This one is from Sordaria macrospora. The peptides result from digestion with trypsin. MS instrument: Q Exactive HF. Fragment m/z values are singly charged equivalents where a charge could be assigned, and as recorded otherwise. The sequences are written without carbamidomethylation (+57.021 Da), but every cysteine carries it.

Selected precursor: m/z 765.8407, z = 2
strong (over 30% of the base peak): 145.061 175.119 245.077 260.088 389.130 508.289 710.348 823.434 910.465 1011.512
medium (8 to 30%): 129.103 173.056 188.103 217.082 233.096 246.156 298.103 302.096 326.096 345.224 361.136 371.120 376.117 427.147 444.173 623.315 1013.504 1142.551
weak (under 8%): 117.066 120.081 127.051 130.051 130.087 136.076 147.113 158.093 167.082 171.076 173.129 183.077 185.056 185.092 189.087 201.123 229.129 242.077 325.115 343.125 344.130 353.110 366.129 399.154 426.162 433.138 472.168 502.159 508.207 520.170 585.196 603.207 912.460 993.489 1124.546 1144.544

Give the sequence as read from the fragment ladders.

The precursor at m/z 765.8407, charge 2+, has a neutral mass of 1529.667 Da.

y ladder as read from the C-terminus, with water plus a proton (19.018) as the base:
y1 175.119: +156.101 = R
y2 246.156: +71.037 = A
y3 345.224: +99.068 = V
y4 508.289: +163.065 = Y
y5 623.315: +115.026 = D
y6 710.348: +87.033 = S
y7 823.434: +113.086 = L/I
y8 910.465: +87.031 = S
y9 1011.512: +101.047 = T
y10 1142.551: +131.039 = M
What remains between the final y ion and the whole peptide (MH+)? 388.12 = a gap (residues unknown)

b ions, from the N-terminus, starting at a proton (1.007):
b2 145.061: +144.054 = tentatively G + S, order unknown
b3 260.088: +115.027 = D
b4 389.130: +129.042 = E
b5 520.170: +131.040 = M

That gives (144.054 Da)DEMTSLSDYVAR; these steps do not settle the rest. L is written for L/I.

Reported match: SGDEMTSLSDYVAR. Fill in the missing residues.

SG accounts for the 144.054 gap (calc. 144.053).
Its calculated mass is 1529.667 Da, and the precursor gives 1529.667.

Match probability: 0.99
Assignments: [(117.066, "a2"), (127.051, "b2-H2O"), (136.076, "imm(Y)"), (145.061, "b2"), (158.093, "y1-NH3"), (171.076, "internal-TS-H2O"), (173.056, "internal-GD"), (173.129, "internal-SL-CO"), (175.119, "y1"), (189.087, "internal-TS"), (201.123, "internal-SL"), (217.082, "internal-DE-CO"), (229.129, "y2-NH3"), (233.096, "internal-MT"), (242.077, "b3-H2O"), (245.077, "internal-DE"), (246.156, "y2"), (260.088, "b3"), (302.096, "internal-GDE"), (345.224, "y3"), (361.136, "a4"), (366.129, "internal-SDY"), (371.120, "b4-H2O"), (376.117, "internal-DEM"), (389.130, "b4"), (433.138, "internal-GDEM"), (502.159, "b5-H2O"), (508.289, "y4"), (520.170, "b5"), (603.207, "b6-H2O"), (623.315, "y5"), (710.348, "y6"), (823.434, "y7"), (910.465, "y8"), (1011.512, "y9"), (1124.546, "y10-H2O"), (1142.551, "y10")]